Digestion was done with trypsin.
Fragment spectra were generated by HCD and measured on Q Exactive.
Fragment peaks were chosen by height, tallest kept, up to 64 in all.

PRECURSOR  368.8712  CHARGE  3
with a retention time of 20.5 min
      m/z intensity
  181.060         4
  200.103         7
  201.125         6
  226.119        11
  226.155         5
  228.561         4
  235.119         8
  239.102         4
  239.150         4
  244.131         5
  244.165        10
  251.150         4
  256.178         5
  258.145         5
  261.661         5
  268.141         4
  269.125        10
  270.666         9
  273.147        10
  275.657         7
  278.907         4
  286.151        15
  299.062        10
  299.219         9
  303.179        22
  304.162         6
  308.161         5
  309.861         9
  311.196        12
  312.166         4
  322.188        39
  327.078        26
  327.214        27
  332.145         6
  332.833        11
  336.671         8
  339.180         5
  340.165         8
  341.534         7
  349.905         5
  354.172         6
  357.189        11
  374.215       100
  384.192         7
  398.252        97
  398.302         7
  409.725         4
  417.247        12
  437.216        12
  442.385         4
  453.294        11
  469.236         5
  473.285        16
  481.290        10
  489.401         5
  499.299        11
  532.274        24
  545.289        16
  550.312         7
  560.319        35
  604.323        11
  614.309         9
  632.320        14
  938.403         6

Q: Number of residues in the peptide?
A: It contains 10 residues.

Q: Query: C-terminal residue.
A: Arginine (R).

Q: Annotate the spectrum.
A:
y2 +QR: 303.179
y3 +A: 374.215
y4 +V: 473.285
y5 +S: 560.319
b2 +RV: 256.178
b3 +A: 327.214
b4 +A: 398.252
b5 +M(+15.99): 545.289
b5++: 273.147
b6 +S: 632.320
y2-NH3: 286.151
y3-NH3: 357.189
b2-NH3: 239.150
b5-CH4SO: 481.290
b6-H2O: 614.309
a3: 299.219
a6: 604.323
int(AQ): 200.103
int(SVA): 258.145

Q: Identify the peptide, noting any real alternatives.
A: RVAAM(+15.99)SVAQR (confidence 99%)

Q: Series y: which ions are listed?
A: y2, y3, y4 and y5.

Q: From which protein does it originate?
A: ATP-dependent RNA helicase DHX15 (DHX15, O43143), residues 195 to 204.

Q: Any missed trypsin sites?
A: Cleavage was missed after R1, for a total of 1.

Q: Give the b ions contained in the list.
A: b2, b3, b4, b5 and b6.